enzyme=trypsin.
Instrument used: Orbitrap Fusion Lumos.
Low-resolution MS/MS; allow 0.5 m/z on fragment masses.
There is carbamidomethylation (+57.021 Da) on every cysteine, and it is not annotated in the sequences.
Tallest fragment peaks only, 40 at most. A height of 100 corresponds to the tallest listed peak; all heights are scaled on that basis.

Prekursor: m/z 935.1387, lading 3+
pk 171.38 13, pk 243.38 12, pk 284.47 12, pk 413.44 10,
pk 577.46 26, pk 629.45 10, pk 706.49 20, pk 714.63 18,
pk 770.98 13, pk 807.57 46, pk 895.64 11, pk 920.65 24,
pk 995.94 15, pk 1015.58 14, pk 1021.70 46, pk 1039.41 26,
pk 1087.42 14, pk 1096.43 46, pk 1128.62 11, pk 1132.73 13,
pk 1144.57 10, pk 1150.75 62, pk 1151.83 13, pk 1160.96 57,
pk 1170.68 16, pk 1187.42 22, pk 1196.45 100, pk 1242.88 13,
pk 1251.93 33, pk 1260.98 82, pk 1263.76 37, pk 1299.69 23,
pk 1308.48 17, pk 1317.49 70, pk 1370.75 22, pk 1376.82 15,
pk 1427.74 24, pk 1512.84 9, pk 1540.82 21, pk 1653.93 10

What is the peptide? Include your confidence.
AVLEAENSAEREQLLETLTEGMEIK - near certain

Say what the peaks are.
413.44: b4, 577.46: y5, 706.49: y6, 714.63: b13++, 770.98: b14++, 807.57: y7, 895.64: y15++, 920.65: y8, 995.94: y17++, 1021.70: y9, 1039.41: y18++, 1096.43: y19++, 1132.73: y10-H2O, 1150.75: y10, 1151.83: y10 isotope, 1160.96: y20++, 1170.68: b11, 1187.42: y21-H2O++, 1196.45: y21++, 1251.93: y22-H2O++, 1260.98: y22++, 1263.76: y11, 1299.69: b12, 1308.48: y23-H2O++, 1317.49: y23++, 1376.82: y12, 1427.74: b13, 1512.84: a14, 1540.82: b14, 1653.93: b15

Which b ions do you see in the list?
b4, b11, b12, b13, b14 and b15.

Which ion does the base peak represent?
m/z: 1196.45 | Ion: y21++ | Description: the last 21 residues (AENSAEREQLLETLTEGMEIK), charge 2+

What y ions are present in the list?
y5, y6, y7, y8, y9, y10, y11, y12, y15, y17, y18, y19, y20, y21, y22 and y23.